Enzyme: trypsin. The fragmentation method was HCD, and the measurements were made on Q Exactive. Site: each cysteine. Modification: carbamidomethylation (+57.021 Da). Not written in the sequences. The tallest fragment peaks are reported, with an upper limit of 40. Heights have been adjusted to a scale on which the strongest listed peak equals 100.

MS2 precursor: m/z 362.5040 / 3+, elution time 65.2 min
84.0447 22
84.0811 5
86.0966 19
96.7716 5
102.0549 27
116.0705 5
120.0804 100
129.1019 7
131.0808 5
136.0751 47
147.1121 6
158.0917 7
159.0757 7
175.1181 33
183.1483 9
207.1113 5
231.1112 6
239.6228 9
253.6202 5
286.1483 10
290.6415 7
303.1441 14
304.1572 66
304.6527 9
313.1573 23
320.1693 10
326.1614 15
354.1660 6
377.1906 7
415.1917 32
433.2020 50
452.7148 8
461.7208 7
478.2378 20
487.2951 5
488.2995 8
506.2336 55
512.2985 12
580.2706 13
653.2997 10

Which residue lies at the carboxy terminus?
R, that is, arginine.

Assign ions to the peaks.
120.0804 [imm(F)]; 304.1572 [y2]; 506.2336 [b4]; 433.2020 [y3]; 136.0751 [imm(Y)]; 175.1181 [y1]; 415.1917 [y3-H2O]; 102.0549 [imm(E)]; 84.0447 [imm(E-H2O)]; 478.2378 [a4]; 303.1441 [b2-NH3]; 580.2706 [y4]; 653.2997 [b5]; 286.1483 [y2-H2O]; 320.1693 [b2]; 452.7148 [y7-H2O++]; 377.1906 [b3]; 461.7208 [y7++]; 158.0917 [y1-NH3]; 290.6415 [y4++]; 253.6202 [b4++]

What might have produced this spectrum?
1) YRGEFEER, confident, 99%

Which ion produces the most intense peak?
The m/z 120.0804 peak is imm(F), meaning the immonium ion of phenylalanine.

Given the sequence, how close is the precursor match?
The m/z calculates to 362.5052, so the error is -3.3 ppm.

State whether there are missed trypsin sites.
1, C-terminal to R2.